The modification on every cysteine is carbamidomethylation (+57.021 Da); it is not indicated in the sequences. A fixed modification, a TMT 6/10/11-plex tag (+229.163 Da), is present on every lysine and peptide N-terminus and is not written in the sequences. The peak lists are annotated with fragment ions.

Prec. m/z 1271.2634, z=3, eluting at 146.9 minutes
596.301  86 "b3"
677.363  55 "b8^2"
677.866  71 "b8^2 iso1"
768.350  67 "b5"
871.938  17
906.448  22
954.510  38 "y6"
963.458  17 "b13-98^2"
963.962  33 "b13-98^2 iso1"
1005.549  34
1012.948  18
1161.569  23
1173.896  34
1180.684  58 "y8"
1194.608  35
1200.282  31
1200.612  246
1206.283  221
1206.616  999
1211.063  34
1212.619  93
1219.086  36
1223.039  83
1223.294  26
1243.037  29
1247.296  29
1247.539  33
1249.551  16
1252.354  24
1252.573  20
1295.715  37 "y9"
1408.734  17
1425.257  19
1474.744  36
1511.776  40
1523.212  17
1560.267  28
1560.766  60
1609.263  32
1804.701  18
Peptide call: HNDGDKIDEQMS[+79.9663]DINS[+79.9663]VDLINEFTSK
P(correct): 0.90
Molecular formula: C147[13C]12H256N37[15N]3O61P2S | Error: +0.4 ppm | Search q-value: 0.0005 | Measured neutral mass: 3810.768 Da

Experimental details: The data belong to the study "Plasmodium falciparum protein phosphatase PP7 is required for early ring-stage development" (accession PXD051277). The material is from Plasmodium falciparum 3D7. The sample: strain: 3D7 DiCre PP7-HA:loxP; material: schizonts (saponin-lysed parasite pellet); medium: RPMI 1640 with Albumax II in human erythrocytes; extract: SMOAC phosphopeptide enrichment, basic reversed-phase fractionation; tmt channels: vehicle (DMSO) vs rapamycin-induced PP7 disruption, 5 each; fraction: fraction 4. Proteolysis was carried out with trypsin. The peptide ions were fragmented by CID; the mass spectrometer was Orbitrap Eclipse.